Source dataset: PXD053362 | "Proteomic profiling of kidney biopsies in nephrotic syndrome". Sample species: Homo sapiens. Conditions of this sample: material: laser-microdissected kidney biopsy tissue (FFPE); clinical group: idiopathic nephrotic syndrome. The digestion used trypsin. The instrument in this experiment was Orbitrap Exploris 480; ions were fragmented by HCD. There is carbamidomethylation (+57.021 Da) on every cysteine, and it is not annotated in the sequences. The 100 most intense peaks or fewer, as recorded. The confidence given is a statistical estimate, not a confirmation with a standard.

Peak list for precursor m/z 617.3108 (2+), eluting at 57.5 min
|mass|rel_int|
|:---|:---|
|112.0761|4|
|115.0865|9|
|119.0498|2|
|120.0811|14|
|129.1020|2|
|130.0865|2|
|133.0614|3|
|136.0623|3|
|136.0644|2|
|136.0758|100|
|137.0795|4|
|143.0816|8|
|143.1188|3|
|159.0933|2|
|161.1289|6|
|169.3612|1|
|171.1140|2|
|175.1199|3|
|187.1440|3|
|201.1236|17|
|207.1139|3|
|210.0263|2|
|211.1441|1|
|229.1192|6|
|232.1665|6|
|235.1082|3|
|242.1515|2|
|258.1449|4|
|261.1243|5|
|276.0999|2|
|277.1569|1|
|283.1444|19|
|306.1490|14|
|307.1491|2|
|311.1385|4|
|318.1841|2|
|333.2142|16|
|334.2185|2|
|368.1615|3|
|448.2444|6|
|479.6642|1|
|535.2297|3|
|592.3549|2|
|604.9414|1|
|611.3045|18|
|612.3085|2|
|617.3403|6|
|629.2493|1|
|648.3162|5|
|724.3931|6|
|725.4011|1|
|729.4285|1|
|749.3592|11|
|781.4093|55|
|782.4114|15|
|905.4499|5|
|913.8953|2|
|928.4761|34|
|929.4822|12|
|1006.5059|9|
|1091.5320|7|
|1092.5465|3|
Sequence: unassigned
Precursor neutral mass: 1232.607 Da